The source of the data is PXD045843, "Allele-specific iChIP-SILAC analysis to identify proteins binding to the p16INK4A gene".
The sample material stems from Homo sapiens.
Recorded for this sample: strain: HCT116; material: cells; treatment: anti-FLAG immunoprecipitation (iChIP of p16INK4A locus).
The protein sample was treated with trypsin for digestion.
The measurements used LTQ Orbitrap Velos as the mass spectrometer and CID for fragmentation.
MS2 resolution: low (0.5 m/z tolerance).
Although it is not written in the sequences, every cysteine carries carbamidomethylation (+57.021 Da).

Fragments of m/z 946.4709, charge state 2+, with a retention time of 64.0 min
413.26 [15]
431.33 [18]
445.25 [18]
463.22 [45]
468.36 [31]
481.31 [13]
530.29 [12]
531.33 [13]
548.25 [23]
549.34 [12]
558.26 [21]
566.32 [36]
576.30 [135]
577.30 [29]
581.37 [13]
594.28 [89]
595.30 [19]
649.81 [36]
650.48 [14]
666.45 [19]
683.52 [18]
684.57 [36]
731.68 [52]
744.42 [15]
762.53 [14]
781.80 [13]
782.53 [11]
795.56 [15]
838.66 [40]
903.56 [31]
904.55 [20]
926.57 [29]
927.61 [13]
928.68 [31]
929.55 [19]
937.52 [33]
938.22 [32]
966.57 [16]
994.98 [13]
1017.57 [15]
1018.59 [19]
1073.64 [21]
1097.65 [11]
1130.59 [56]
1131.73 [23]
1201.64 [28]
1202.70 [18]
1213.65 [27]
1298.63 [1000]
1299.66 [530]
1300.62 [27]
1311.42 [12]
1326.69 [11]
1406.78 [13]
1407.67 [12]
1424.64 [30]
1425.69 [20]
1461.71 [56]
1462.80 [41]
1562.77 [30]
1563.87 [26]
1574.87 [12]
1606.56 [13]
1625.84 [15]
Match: TDITYPAGFMDVISIDK[+6.0201]
Estimated confidence: very high
Mods: a heavy SILAC label on K17
Precursor error: -5.7 ppm
Matched intensity: 75%
Cleavages seen: 10 of 16
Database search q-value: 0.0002
Source protein: Small ribosomal subunit protein eS4, X isoform (RPS4X, P62701)
Location: 78-94
Measured neutral mass: 1890.927 Da
Order not fixed by the main ion series: T1-D2, M10-V12, S14-K17
Fragment annotation:
468.36  y4
566.32  a5
576.30  b5-H2O
581.37  y5
594.28  b5
595.30  b5 M+1
649.81  y12²⁺
838.66  y15²⁺
926.57  y8
927.61  y8 M+1
937.52  p-H2O²⁺
1073.64  y9
1130.59  y10
1131.73  y10 M+1
1201.64  y11
1202.70  y11 M+1
1298.63  y12
1299.66  y12 M+1
1424.64  b13
1425.69  b13 M+1
1461.71  y13
1462.80  y13 M+1
1562.77  y14
1563.87  y14 M+1